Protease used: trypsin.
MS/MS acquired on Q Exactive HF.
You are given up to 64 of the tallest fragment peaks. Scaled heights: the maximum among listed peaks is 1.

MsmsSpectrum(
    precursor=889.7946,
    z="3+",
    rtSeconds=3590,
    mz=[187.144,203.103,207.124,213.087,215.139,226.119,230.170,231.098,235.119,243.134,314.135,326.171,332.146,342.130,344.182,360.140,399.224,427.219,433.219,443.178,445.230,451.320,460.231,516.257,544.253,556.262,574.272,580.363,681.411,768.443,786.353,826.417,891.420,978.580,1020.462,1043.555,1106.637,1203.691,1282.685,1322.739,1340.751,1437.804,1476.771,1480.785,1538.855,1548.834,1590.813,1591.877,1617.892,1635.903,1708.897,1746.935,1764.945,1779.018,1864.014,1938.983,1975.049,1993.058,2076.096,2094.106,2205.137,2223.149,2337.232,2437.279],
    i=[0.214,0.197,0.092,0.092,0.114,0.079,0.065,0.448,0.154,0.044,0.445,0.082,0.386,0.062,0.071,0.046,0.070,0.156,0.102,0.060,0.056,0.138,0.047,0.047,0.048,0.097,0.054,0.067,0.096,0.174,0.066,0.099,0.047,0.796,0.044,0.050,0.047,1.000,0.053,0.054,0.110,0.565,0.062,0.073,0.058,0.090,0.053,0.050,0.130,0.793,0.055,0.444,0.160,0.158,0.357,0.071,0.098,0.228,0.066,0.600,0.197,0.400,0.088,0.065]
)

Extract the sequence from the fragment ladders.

The precursor m/z of 889.7946 at charge 3+ translates to a neutral mass of 2666.362 Da.

The y series goes from the C-terminus, and its starting value is water plus a proton (19.018):
y1 451.320: +432.302 = K(+304.21)
y2 580.363: +129.043 = E
y3 681.411: +101.048 = T
y4 768.443: +87.032 = S
y6 978.580: +210.137 = possibly L/I + P
y7 1106.637: +128.057 = Q
y8 1203.691: +97.054 = P
y9 1340.751: +137.060 = H
y10 1437.804: +97.053 = P
y11 1538.855: +101.051 = T
y12 1635.903: +97.048 = P
y13 1764.945: +129.042 = E
y14 1864.014: +99.069 = V
y15 1993.058: +129.044 = E
y16 2094.106: +101.048 = T
y17 2223.149: +129.043 = E
y19 2437.279: +214.130 = possibly L/I + T
From the end of the y ladder to the whole peptide (MH+): 230.09 = possibly E + T, or M + V

b-ion series, N-terminus onward, starting at 1.007 (a proton):
b2 231.098: +230.091 = possibly E + T, or M + V
b3 332.146: +101.048 = T
b4 445.230: +113.084 = L/I
b5 574.272: +129.042 = E

Sequence with mass gaps: [230.091]TLETEVEPTPHPQ[210.137]STEK(+304.21). Each L may be isoleucine.

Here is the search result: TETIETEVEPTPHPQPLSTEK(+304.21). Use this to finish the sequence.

230.091: TE, 230.090 by calculation
210.137: PL, 210.137 by calculation
The whole peptide comes to 2666.361 Da, against 2666.362 measured.

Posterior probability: 99%
Marked peaks:
  187.144 int(TI-CO)
  203.103 a2
  207.124 int(PH-CO)
  213.087 b2-H2O
  215.139 int(TI)
  226.119 int(PQ)
  231.098 b2
  235.119 int(PH)
  243.134 int(IE)
  314.135 b3-H2O
  326.171 int(VEP)
  332.146 b3
  342.130 int(ETE-H2O)
  344.182 int(ETI)
  360.140 int(ETE)
  399.224 int(PLST)
  427.219 b4-H2O
  433.219 int(PTPH)
  445.230 b4
  451.320 y1
  460.231 int(PHPQ)
  556.262 b5-H2O
  574.272 b5
  580.363 y2
  681.411 y3
  768.443 y4
  786.353 b7-H2O
  978.580 y6
  1106.637 y7
  1203.691 y8
  1322.739 y9-H2O
  1340.751 y9
  1437.804 y10
  1538.855 y11
  1617.892 y12-H2O
  1635.903 y12
  1746.935 y13-H2O
  1764.945 y13
  1864.014 y14
  1975.049 y15-H2O
  1993.058 y15
  2076.096 y16-H2O
  2094.106 y16
  2205.137 y17-H2O
  2223.149 y17
  2437.279 y19